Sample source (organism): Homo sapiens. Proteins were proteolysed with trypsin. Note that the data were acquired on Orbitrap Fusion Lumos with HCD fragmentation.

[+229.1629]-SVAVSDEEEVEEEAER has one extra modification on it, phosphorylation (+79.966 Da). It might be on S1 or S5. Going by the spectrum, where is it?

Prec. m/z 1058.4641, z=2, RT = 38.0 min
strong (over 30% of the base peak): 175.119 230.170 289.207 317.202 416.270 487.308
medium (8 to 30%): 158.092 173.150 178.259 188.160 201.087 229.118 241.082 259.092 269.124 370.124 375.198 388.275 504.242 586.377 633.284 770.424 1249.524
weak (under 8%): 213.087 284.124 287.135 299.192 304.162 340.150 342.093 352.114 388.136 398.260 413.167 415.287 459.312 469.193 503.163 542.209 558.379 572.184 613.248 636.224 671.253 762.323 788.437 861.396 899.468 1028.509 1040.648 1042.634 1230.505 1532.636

The observation of b1 at 317.202, b2 at 416.270 and b3 at 487.308 is consistent with S5 and inconsistent with S1. The peptide is [+229.1629]-SVAVS[+79.9663]DEEEVEEEAER, with the modification on S5.

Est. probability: 99%
Labelled peaks: cleaved tag at 230.170 | b1 at 317.202 | y1 at 175.119 | b3 at 487.308 | b2 at 416.270 | a1 at 289.207 | int(EE) at 259.092 | a2 at 388.275 | int(EE-H2O) at 241.082 | y3 at 375.198 | y1-NH3 at 158.092 | int(EEE-H2O) at 370.124 | y4 at 504.242 | b6-H3PO4 at 770.424 | y5 at 633.284 | int(EV) at 229.118 | b4 at 586.377 | int(EA) at 201.087 | a3 at 459.312 | y2-NH3 at 287.135 | b2-H2O at 398.260 | y6 at 762.323 | int(DEEE) at 503.163 | y7 at 861.396 | int(EEE) at 388.136 | y2 at 304.162 | b8-H3PO4 at 1028.509 | a4 at 558.379 | b7-H3PO4 at 899.468 | y10-H2O at 1230.505